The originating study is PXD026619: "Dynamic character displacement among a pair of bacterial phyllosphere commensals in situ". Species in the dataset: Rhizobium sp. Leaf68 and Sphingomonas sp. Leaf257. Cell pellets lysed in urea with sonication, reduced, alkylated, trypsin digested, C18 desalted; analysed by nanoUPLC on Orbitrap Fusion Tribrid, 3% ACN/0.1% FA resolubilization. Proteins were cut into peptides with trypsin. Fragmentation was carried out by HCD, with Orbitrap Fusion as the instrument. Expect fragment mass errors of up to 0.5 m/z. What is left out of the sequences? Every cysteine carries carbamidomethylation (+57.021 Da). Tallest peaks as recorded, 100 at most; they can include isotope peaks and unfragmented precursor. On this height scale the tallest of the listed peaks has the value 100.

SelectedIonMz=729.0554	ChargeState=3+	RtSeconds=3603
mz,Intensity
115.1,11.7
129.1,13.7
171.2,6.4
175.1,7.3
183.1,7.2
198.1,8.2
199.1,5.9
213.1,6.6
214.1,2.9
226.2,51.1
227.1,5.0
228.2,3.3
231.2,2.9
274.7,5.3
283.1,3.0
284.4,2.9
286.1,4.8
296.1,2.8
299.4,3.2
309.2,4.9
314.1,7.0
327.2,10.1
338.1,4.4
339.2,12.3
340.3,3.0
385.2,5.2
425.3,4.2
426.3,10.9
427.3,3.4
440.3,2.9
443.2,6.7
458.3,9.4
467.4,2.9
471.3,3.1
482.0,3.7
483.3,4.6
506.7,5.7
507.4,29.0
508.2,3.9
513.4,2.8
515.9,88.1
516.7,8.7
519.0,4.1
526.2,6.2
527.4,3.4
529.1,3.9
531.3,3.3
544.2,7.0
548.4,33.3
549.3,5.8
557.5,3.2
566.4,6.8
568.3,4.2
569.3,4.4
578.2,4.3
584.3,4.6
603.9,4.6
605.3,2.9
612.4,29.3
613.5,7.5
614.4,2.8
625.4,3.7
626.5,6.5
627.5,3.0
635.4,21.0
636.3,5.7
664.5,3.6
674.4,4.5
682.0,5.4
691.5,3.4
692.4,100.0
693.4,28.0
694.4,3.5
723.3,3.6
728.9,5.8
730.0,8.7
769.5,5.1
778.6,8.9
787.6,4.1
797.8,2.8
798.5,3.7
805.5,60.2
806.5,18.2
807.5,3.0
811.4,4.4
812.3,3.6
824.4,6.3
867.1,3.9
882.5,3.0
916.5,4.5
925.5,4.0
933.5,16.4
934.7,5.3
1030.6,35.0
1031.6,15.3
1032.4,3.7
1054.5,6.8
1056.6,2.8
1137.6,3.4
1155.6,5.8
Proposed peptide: KVVVGEPDTETPQLGSPIYR [99%]
Mods: none; Molecular formula: C97H157N25O32; Calculated monoisotopic mass: 2184.1426 Da; Precursor error: +0.8 ppm; Cleavages seen: 16 of 19; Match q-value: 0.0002; Protein: L,D-transpeptidase family protein (N4G62_00290, A0ABU5LKL5); Precursor neutral mass: 2184.144 Da
Peak assignments: 175.1 is y1, 338.1 is y2, 226.2 is y3 2+, 548.4 is y4, 635.4 is y5, 692.4 is y6, 805.5 is y7, 933.5 is y8, 1030.6 is y9, 515.9 is y9 2+, 566.4 is y10 2+, 327.2 is b3, 426.3 is b4, 483.3 is b5, 612.4 is b6, 824.4 is b8, 925.5 is b9, 1054.5 is b10, 1155.6 is b11, 531.3 is y4-NH3, 674.4 is y6-H2O, 778.6 is y14-H2O 2+, 427.3 is b4 13C, 549.3 is y4 13C, 613.5 is b6 13C, 636.3 is y5 13C, 693.4 is y6 13C, 934.7 is y8 13C, 1031.6 is y9 13C